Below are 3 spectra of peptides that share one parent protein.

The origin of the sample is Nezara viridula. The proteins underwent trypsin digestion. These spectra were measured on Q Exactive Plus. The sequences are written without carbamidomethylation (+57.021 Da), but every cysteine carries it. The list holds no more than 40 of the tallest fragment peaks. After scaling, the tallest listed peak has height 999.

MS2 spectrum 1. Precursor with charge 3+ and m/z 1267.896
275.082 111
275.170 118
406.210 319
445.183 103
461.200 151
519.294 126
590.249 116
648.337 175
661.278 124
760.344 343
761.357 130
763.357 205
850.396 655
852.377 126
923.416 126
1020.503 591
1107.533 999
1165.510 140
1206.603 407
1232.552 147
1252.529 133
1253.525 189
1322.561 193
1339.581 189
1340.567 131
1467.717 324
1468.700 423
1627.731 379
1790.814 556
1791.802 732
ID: APTFDEVYNQSSPTNCTVYCGGFVSGISDELMQK
ID confidence: almost certain, 99%
Next best: none
Ions assigned:
- y10+, 1107.533
- y16+ iso1, 1791.802
- y7+, 850.396
- y9+, 1020.503
- y16+, 1790.814
- y11+, 1206.603
- y15+, 1627.731
- b7+, 760.344
- y14+, 1467.717
- y3+, 406.210
- y6+, 763.357
- b12-NH3+, 1322.561
- b12+, 1339.581
- b11+ iso1, 1253.525
- y5+, 648.337
- int PTFD, 461.200
- b10+, 1165.510
- b11+, 1252.529
- y4+, 519.294
- b8+, 923.416
- b6+, 661.278
- y2+, 275.170
- int NC, 275.082

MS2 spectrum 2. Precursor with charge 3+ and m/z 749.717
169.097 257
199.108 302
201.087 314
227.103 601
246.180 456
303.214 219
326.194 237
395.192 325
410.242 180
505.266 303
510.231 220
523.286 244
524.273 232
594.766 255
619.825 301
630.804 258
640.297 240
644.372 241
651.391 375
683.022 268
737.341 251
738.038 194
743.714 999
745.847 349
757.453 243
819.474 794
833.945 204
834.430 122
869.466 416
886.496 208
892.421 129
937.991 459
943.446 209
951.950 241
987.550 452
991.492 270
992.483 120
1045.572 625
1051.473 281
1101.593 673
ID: EAATHAIESVHNTEINGQVVK
ID confidence: almost certain, 99%
Next best: none
Ions assigned:
- prec-H2O+++, 743.714
- y10+, 1101.593
- y17++, 937.991
- y2+, 246.180
- y9+, 987.550
- y16++, 869.466
- b14++, 745.847
- b2+, 201.087
- y11++, 619.825
- b10-H2O+, 991.492
- y19+++, 683.022
- b12++, 630.804
- b14-NH3++, 737.341
- y7+, 757.453
- b18++, 951.950
- y6+, 644.372
- b5+, 510.231
- b18-NH3++, 943.446
- y8+, 886.496
- y15++, 833.945
- b9-H2O+, 892.421
- b19-H2O++, 992.483

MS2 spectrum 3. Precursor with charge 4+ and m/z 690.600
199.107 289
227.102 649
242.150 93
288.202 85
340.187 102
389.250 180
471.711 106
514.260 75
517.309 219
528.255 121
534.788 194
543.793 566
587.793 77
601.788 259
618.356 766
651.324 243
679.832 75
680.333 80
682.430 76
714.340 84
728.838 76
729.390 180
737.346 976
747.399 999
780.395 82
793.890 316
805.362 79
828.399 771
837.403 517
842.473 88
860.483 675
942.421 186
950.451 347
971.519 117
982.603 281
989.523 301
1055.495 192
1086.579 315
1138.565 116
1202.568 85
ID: LDTSNHHHIFVGDLSPEIETQTLR
ID confidence: almost certain, 99%
Next best: none
Ions assigned:
- y6+, 747.399
- b13++, 737.346
- b15-H2O++, 828.399
- y5+, 618.356
- y7+, 860.483
- int PE, 227.102
- y9++, 543.793
- b15++, 837.403
- b17++, 950.451
- b14++, 793.890
- y9+, 1086.579
- y8+, 989.523
- int PE-CO, 199.107
- b10++, 601.788
- b11++, 651.324
- y4+, 517.309
- y9-H2O++, 534.788
- b9+, 1055.495
- b8+, 942.421
- y3+, 389.250
- y6-H2O+, 729.390
- b9++, 528.255
- y8-H2O+, 971.519
- b8++, 471.711
- int PEI, 340.187
- y7-H2O+, 842.473
- b10+, 1202.568
- y2+, 288.202
- b12++ iso1, 680.333
- b7+, 805.362
- b13-NH3++, 728.838
- b12++, 679.832

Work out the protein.
RRM domain-containing protein (NEZAVI_LOCUS3803, A0A9P0E3B1).

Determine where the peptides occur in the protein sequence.
LDTSNHHHIFVGDLSPEIETQTLR (90-113), APTFDEVYNQSSPTNCTVYCGGFVSGISDELMQK (191-224), EAATHAIESVHNTEINGQVVK (252-272).

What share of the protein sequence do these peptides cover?
79/396 residues (20%).